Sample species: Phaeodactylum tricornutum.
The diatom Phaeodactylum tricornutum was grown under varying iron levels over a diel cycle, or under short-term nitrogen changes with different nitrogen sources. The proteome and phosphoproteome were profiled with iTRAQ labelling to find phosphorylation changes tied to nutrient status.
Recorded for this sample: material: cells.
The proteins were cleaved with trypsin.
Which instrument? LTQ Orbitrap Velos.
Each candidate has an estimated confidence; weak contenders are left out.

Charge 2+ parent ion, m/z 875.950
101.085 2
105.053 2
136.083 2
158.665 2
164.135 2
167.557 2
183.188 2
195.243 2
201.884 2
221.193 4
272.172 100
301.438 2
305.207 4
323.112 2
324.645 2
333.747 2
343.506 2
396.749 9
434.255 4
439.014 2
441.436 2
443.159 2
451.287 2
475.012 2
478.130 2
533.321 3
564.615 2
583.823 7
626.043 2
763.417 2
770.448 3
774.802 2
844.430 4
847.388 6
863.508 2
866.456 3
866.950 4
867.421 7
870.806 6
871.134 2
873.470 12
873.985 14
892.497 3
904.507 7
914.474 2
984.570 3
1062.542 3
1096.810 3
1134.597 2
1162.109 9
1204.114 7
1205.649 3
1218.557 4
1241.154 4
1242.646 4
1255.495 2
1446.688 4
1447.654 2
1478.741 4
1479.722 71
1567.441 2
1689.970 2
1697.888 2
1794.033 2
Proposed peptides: {"(itraq8)-EVSNGLPESFDPR": 0.75}
Neutral mass: 1749.885 Da
Peak assignments: y2 at 272.172, b11 at 1479.722, b6 at 904.507, p-NH3++ at 867.421, y7 at 847.388, p-H2O++ at 866.950, b1 at 434.255, y11 at 1218.557, b2 at 533.321